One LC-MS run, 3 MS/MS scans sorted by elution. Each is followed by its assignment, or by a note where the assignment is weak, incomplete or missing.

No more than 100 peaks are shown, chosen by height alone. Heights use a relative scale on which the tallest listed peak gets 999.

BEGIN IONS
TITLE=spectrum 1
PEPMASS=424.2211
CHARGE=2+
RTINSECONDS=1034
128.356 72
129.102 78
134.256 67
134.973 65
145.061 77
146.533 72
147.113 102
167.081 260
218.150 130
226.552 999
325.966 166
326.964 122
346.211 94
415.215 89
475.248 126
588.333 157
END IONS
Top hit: QMLEQAK
Confidence: highly likely, 95%
PTMs: none | Error: +0.8 ppm | Backbone bonds with an ion: 5 of 6 | Taxon: Fervidobacterium gondwanense
Peaks accounted for: 129.102 -> y1-H2O, 147.113 -> y1, 218.150 -> y2, 346.211 -> y3, 415.215 -> p-H2O++, 475.248 -> y4, 588.333 -> y5

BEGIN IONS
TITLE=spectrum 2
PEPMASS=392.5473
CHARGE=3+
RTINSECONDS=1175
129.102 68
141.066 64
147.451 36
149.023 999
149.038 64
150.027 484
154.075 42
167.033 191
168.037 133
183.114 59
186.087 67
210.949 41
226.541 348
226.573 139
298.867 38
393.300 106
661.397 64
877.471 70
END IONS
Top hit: ANLSETDLGKK
Confidence: highly likely, 85%
PTMs: none | Error: +0.6 ppm | Backbone bonds with an ion: 3 of 10 | Taxon: Fervidobacterium gondwanense
Peaks accounted for: 129.102 -> y1-H2O, 186.087 -> b2, 661.397 -> y6, 877.471 -> y8

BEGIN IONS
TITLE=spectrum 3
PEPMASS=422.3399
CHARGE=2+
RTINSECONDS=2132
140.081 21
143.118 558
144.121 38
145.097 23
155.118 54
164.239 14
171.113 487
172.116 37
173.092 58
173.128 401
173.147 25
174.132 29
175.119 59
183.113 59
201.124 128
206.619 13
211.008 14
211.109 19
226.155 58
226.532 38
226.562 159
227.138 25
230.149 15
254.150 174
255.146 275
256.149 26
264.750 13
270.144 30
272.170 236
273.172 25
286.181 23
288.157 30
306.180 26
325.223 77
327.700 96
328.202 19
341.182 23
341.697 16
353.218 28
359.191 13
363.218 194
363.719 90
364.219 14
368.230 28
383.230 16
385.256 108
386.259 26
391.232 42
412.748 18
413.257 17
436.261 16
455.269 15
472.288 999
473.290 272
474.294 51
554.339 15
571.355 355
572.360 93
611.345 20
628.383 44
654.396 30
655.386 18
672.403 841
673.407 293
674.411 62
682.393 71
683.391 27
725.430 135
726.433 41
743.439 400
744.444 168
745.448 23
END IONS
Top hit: unknown
Several fragments fit a peptide of similar m/z: VATVSLPR, 2+, precursor 421.76. Ions: 171.113 -> b2, 175.119 -> y1, 272.170 -> y2, 385.256 -> y3, 472.288 -> y4, 571.355 -> y5, 672.403 -> y6, 743.439 -> y7

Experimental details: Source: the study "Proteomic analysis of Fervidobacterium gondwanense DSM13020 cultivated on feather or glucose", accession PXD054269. The origin of the sample is Fervidobacterium gondwanense DSM 13020. Experimental condition: strain: DSM 13020; genome: CP126501. Cleaved with trypsin. Spectra from Orbitrap Exploris 480.